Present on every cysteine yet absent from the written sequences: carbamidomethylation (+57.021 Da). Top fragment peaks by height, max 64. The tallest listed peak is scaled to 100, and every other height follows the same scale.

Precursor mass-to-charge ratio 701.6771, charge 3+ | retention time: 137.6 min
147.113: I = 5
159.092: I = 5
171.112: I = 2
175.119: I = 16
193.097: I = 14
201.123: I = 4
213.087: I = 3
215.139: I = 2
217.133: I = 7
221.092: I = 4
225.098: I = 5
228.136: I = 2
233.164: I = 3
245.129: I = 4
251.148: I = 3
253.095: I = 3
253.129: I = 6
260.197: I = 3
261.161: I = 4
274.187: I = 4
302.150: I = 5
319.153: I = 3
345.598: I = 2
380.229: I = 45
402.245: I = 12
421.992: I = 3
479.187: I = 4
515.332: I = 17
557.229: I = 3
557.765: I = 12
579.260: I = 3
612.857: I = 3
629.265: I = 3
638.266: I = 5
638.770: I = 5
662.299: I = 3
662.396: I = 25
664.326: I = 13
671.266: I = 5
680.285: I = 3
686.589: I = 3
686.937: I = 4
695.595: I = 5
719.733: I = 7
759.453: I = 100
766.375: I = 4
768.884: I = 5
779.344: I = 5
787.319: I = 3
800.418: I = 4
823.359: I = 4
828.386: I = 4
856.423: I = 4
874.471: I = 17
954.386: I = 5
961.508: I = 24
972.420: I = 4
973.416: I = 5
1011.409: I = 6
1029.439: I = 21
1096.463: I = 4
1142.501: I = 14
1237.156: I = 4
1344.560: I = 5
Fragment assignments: y1 (175.119), y2 (274.187), y3 (402.245), y4 (515.332), y5 (662.396), y6 (759.453), y6++ (380.229), y7 (874.471), y8 (961.508), b2 (221.092), b6 (671.266), b9 (972.420), b10 (1029.439), b11 (1142.501), b13 (1344.560), b9-H2O (954.386), b10-H2O (1011.409), a2 (193.097), internal-GI (171.112), internal-IS (201.123), internal-DP (213.087), internal-PF-CO (217.133), internal-QV (228.136), internal-FL-CO (233.164), internal-PF (245.129), internal-FL (261.161), internal-PEHD (479.187)
Sequences that fit: {"GYSPEHDVSGISDPFLQVR": 0.99}
Calculated monoisotopic mass: 2102.0069 Da
Precursor error: +1.2 ppm
Backbone bonds with an ion: 12 of 18
Protein: AP-1 complex subunit gamma-1 (AP1G1, O43747)
Protein positions: 230-248
Protein's organism: Homo sapiens
Measured neutral mass: 2102.009 Da
Residues the ladder does not order: G1-Y2, S3-H6, D7-S9

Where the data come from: Derived from Homo sapiens. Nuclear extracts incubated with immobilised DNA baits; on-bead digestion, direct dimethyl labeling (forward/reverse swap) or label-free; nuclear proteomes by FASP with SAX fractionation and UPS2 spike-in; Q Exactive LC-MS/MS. Sample details: material: peripheral blood mononuclear cell nuclear extract; treatment: none (nuclear proteome); extract: nuclear extract, FASP digest; method: label-free, SAX fractionation; fraction: SAX pH 4. Dissociation method: HCD.